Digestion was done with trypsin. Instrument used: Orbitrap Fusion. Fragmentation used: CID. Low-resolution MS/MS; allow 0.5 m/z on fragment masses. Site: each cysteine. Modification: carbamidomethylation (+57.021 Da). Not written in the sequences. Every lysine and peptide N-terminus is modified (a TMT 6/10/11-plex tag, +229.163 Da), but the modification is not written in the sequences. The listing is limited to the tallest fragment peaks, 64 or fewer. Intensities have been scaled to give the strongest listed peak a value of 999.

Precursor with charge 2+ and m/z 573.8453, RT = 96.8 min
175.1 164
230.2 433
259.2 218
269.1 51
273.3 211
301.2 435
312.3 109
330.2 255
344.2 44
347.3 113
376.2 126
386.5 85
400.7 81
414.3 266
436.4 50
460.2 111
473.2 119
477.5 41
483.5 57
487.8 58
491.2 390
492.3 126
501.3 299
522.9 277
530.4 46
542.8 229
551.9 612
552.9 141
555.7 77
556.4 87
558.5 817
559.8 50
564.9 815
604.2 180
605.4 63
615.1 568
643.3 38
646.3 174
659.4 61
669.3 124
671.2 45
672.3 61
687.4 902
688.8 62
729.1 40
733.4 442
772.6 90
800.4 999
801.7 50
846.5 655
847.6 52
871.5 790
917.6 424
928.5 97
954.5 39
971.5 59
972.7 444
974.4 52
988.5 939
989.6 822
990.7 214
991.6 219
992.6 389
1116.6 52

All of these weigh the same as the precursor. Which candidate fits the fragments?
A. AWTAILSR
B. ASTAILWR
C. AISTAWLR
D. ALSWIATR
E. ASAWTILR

Choose D, ALSWIATR. b and y ions that find a matching peak: 8 for A, 5 for B, 9 for C, 14 for D and 6 for E.

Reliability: near certain, 99%
What each peak is: {"b5": 800.4, "b4": 687.4, "p-H2O++": 564.9, "b6": 871.5, "y7": 846.5, "b7": 972.7, "y6": 733.4, "b1": 301.2, "b3": 501.3, "b2": 414.3, "y3-NH3": 330.2, "y2-NH3": 259.2, "a1": 273.3, "y5": 646.3, "y1": 175.1, "b4-H2O": 669.3, "a3": 473.2, "y3": 347.3, "y4": 460.2, "a4": 659.4, "y7 M+1": 847.6, "b7-H2O": 954.5}